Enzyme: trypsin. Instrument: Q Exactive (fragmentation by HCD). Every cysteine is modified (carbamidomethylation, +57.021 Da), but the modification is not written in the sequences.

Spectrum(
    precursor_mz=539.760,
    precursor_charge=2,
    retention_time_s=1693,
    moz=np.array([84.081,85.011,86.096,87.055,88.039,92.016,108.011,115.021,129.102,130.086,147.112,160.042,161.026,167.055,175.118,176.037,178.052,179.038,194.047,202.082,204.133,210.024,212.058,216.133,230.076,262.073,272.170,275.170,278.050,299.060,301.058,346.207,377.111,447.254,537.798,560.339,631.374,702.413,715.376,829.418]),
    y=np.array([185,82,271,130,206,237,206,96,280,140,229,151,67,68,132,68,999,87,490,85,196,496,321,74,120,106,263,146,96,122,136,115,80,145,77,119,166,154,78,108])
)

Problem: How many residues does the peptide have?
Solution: Number of residues: 11.

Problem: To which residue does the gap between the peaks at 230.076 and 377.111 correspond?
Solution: They sit 147.035 apart, and that matches methionine (M) with oxidation (residue mass 147.035).

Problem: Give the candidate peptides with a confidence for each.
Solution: NDM[+15.9949]AALTAAGK
Certainty: 0.99

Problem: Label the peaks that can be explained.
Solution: y1-H2O = 129.102; imm(L/I) = 86.096; y1 = 147.112; imm(D) = 88.039; y2 = 204.133; imm(K-NH3) = 84.081; y7 = 631.374; y8 = 702.413; y3 = 275.170; y5 = 447.254; y1-NH3 = 130.086; a1 = 87.055; b2 = 230.076; y6 = 560.339; y4 = 346.207; a2 = 202.082; b3 = 377.111